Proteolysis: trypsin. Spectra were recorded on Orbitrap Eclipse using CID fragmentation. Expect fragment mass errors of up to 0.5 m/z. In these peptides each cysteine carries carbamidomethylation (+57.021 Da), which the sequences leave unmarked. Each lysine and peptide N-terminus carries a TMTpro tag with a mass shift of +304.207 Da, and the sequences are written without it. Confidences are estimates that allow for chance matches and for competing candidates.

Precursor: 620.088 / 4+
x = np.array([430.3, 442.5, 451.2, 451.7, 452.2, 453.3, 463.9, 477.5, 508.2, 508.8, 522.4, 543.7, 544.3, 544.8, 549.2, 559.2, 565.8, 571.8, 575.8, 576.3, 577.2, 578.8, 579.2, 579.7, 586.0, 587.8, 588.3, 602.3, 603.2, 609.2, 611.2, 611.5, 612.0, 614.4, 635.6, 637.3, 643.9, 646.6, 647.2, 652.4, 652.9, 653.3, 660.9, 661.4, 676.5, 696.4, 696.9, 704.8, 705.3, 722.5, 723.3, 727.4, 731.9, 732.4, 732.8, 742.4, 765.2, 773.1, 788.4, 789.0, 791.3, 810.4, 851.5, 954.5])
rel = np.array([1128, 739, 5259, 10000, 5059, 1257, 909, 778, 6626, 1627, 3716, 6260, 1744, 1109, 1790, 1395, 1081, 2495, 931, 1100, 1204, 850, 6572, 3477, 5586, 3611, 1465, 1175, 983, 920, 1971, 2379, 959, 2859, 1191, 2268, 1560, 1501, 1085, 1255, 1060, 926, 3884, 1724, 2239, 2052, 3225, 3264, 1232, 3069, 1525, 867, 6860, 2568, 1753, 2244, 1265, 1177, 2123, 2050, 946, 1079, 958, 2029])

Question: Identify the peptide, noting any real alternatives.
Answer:
1) EDSEHLAAVASGFHSLAK (almost certain, 99%)

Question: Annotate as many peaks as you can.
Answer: 451.2 y1+ | 522.4 y2+ | 635.6 y3+ | 722.5 y4+ | 611.5 y9++ | 660.9 y10++ | 696.4 y11++ | 731.9 y12++ | 788.4 y13++ | 549.2 b2+ | 508.2 b6++ | 543.7 b7++ | 723.3 y4+ 13C

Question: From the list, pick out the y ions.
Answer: y1, y2, y3, y4, y9, y10, y11, y12 and y13.

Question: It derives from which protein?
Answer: Multi-component regulatory system-11, containing roadblock/LC7 domain (KY5_1133c, A0A291Q343), residues 55 to 72.

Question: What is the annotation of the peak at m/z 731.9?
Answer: mz=731.9; ion=y12++; description=the last 12 residues (AAVASGFHSLAK), charge 2+